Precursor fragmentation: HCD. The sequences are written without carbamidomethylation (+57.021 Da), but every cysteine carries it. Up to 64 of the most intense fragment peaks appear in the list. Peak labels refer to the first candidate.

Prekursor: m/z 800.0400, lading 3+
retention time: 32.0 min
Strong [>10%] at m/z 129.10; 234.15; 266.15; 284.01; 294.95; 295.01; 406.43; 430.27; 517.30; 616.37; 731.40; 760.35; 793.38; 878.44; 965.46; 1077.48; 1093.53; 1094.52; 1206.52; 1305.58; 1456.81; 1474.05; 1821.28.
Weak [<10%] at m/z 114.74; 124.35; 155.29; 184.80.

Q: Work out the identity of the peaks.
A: 234.15 = y2 | 430.27 = y4 | 517.30 = y5 | 616.37 = y6 | 731.40 = y7 | 878.44 = y8 | 965.46 = y9 | 1093.53 = y10 | 760.35 = b7 | 1077.48 = b10 | 1206.52 = b11 | 129.10 = y1-H2O

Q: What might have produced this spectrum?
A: KSNSLDDSTEEVQSM(ox)DVSPVSK
Match probability: 0.99
Runners-up: nothing close